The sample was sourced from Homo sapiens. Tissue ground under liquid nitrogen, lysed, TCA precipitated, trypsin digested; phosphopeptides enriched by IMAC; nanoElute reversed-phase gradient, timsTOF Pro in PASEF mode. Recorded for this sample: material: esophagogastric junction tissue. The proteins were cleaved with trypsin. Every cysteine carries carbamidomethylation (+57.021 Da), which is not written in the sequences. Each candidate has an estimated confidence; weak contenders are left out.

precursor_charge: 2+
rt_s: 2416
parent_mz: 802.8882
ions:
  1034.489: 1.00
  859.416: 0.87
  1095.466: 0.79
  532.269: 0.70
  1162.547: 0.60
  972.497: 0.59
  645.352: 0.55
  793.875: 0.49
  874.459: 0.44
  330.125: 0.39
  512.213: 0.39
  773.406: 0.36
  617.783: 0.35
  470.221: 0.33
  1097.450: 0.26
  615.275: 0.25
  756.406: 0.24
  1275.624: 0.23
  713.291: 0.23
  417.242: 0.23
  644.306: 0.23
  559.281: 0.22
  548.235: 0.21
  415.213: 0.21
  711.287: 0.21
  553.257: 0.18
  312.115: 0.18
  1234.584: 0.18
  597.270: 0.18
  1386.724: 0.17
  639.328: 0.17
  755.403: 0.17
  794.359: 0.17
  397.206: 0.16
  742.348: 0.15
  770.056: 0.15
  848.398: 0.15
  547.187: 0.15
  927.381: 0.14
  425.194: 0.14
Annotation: y3 +LER 417.242 | y4 +D 532.269 | y5 +L 645.352 | y6 +Q 773.406 | y7 +T 874.459 | y8 +C 1034.489 | y9 +Q 1162.547 | y10 +L 1275.624 | b3 +EAE 330.125 | y6-H2O 755.403 | b3-H2O 312.115 | b4-H2O 425.194 | b5-H2O 553.257 | b6-H2O 713.291 | prec-H2O²⁺ 793.875 | prec-NH3²⁺ 794.359
Rank 1: EAELQCTQLDLER
Est. probability: 0.99
Mods: only the fixed ones | Calculated monoisotopic mass: 1603.7512 Da | Mass error: +6.6 ppm | Matched intensity: 47% | Backbone bonds with an ion: 8 of 12 | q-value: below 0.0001 | Observed mass: 1603.762 Da | Order taken from the database: E1-E3, L11-R13